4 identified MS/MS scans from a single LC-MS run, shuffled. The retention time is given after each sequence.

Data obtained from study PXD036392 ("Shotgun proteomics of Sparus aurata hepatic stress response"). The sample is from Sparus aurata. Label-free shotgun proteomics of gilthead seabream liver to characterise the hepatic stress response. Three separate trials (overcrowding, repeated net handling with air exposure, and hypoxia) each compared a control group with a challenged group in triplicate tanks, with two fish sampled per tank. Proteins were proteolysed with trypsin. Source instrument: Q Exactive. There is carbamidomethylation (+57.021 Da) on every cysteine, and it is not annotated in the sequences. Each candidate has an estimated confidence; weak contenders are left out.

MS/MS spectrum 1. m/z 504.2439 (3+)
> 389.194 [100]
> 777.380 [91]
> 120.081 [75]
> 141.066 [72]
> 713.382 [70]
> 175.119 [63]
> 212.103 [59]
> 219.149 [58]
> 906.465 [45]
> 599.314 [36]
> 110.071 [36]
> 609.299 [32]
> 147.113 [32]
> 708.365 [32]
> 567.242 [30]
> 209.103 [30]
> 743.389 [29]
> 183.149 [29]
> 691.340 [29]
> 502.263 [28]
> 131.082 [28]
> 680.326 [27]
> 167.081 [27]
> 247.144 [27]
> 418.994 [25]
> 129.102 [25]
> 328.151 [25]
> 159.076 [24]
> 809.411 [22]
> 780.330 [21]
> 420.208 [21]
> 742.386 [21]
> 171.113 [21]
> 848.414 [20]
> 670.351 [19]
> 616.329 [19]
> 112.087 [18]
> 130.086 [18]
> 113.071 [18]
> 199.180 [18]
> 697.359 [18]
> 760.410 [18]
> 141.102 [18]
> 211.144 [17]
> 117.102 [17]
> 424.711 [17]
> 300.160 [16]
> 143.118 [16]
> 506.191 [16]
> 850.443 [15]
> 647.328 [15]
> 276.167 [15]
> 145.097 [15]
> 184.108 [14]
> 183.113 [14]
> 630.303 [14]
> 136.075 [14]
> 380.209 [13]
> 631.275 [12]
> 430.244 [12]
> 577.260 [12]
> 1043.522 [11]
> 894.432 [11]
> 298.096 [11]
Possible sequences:
- VCHAHPTVSEAFR, probability 99%
Peaks accounted for: 175.119 -> y1 | 609.299 -> y5 | 708.365 -> y6 | 809.411 -> y7 | 906.465 -> y8 | 1043.522 -> y9 | 691.340 -> y6-NH3 | 110.071 -> immonium H | 112.087 -> immonium R-NH3 | 120.081 -> immonium F
Elution time: 28.6 minutes

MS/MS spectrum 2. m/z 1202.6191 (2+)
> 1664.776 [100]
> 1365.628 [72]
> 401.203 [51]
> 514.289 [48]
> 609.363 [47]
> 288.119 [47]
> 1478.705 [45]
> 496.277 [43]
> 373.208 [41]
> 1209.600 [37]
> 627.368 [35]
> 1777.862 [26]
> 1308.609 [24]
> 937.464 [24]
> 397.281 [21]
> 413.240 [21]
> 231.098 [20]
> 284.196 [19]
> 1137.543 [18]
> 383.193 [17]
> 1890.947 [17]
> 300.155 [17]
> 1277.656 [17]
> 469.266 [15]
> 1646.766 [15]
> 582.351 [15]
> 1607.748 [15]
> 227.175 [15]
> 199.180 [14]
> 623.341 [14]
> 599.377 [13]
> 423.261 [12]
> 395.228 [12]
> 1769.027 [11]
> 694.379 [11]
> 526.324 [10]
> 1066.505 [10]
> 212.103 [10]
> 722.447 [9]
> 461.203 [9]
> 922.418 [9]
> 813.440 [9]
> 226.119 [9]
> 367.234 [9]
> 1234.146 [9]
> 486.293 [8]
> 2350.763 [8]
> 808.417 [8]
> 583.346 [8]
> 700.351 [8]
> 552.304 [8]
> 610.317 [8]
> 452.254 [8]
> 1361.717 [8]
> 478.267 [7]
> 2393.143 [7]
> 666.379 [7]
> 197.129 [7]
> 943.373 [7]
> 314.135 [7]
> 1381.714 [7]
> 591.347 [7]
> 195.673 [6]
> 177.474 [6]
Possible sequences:
- TEGIILIGEIGGNAEENAAEYLK, probability 99%
Peaks accounted for: 423.261 -> y3 | 552.304 -> y4 | 623.341 -> y5 | 694.379 -> y6 | 808.417 -> y7 | 937.464 -> y8 | 1066.505 -> y9 | 1137.543 -> y10 | 1308.609 -> y12 | 1365.628 -> y13 | 1478.705 -> y14 | 1607.748 -> y15 | 1664.776 -> y16 | 1777.862 -> y17 | 1890.947 -> y18 | 231.098 -> b2 | 288.119 -> b3 | 401.203 -> b4 | 514.289 -> b5 | 627.368 -> b6 | 1646.766 -> y16-H2O | 383.193 -> b4-H2O | 496.277 -> b5-H2O | 609.363 -> b6-H2O | 722.447 -> b7-H2O | 373.208 -> a4 | 486.293 -> a5 | 599.377 -> a6 | 199.180 -> internal II-CO | 227.175 -> internal II | 284.196 -> internal GII | 300.155 -> internal EGI | 397.281 -> internal GIIL | 413.240 -> internal EGII
Elution time: 142.7 minutes

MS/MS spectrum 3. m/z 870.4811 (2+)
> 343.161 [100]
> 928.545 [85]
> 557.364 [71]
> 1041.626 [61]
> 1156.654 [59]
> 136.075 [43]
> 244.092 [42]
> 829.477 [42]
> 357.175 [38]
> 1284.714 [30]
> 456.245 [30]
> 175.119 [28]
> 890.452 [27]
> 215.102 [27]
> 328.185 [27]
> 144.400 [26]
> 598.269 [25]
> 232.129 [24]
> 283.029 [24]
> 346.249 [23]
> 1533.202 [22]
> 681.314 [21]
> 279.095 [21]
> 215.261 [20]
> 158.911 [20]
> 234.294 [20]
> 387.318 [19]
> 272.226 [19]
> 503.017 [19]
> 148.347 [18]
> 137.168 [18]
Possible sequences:
- VDQIQDIVTGNPTVIK, probability 99%
Peaks accounted for: 557.364 -> y5 | 829.477 -> y8 | 928.545 -> y9 | 1041.626 -> y10 | 1156.654 -> y11 | 1284.714 -> y12 | 215.102 -> b2 | 343.161 -> b3 | 456.245 -> b4 | 681.314 -> b6-H2O | 244.092 -> internal DQ | 328.185 -> internal DIV | 357.175 -> internal DQI
Elution time: 96.9 minutes

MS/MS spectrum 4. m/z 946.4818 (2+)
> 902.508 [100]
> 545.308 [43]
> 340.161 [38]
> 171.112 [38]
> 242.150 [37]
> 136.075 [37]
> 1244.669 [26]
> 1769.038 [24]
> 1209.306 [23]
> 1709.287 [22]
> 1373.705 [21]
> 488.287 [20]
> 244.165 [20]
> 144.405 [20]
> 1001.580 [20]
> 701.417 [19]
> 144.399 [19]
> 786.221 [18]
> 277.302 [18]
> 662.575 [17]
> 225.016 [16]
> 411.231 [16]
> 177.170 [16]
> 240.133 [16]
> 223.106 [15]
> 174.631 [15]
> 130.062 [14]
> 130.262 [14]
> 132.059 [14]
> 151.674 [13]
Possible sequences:
- AVAYNEQDVPFLGPFPK, probability 99%
Peaks accounted for: 244.165 -> y2 | 488.287 -> y4 | 545.308 -> y5 | 902.508 -> y8 | 1001.580 -> y9 | 1244.669 -> y11 | 1373.705 -> y12 | 171.112 -> b2 | 242.150 -> b3 | 136.075 -> immonium Y
Elution time: 124.8 minutes